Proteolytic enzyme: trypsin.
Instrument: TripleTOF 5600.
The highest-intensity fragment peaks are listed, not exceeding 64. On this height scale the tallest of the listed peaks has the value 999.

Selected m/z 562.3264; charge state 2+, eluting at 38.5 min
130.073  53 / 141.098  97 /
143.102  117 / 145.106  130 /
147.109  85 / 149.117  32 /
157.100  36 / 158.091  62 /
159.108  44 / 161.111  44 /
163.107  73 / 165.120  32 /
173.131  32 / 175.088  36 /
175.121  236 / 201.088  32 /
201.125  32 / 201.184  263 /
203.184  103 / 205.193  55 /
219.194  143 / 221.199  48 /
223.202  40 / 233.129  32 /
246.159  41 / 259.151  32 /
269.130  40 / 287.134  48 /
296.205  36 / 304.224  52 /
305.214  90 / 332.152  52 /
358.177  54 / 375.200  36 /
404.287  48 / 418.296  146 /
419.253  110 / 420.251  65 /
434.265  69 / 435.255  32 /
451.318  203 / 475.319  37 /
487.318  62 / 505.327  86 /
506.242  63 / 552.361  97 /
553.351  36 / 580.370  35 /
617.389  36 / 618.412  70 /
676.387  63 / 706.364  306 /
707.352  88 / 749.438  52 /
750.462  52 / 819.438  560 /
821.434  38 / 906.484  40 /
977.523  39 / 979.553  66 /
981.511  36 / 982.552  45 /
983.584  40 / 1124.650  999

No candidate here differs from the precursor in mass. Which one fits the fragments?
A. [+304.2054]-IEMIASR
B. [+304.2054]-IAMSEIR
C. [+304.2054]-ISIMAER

C
b and y ions with a match: 3 for A, 3 for B and 7 for C.

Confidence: firm, 98%
Assigned peaks: 158.091 [y1-NH3] | 175.121 [y1] | 287.134 [y2-NH3] | 305.214 [intact tag] | 358.177 [y3-NH3] | 375.200 [y3] | 418.296 [b1] | 487.318 [b2-H2O] | 505.327 [b2] | 506.242 [y4] | 618.412 [b3] | 706.364 [y6]